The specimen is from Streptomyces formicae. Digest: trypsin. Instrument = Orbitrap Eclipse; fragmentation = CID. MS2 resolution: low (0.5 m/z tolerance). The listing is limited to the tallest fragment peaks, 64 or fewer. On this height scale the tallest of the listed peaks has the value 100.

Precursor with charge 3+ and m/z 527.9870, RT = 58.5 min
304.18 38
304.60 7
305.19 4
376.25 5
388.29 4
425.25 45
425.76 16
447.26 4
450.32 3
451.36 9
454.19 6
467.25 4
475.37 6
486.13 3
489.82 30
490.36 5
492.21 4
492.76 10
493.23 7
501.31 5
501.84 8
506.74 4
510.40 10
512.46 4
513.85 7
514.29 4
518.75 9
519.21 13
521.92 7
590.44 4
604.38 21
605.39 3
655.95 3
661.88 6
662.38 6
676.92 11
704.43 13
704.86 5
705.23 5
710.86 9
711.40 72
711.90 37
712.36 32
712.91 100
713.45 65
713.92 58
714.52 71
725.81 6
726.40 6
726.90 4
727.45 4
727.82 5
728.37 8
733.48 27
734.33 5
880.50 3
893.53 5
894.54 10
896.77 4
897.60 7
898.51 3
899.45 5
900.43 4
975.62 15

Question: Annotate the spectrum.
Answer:
  304.18 y2^2+ +K[+304.2071]R
  425.25 y4^2+ +LE
  489.82 y5^2+ +E
  475.37 b2 +[+304.2071]-GI
  604.38 b3 +E
  733.48 b4 +E
  975.62 b6 +LE
  704.43 b7^2+ +K[+304.2071]
  605.39 b3 M+1
  734.33 b4 M+1

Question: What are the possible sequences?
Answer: [+304.2071]-GIEELEK[+304.2071]R
Conf.: high

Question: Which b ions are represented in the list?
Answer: b2, b3, b4, b6 and b7.

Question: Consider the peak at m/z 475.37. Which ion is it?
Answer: The peak at m/z 475.37 is assigned to b2, which represents the first 2 residues (GI), charge 1+.

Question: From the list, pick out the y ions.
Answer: y2, y4 and y5.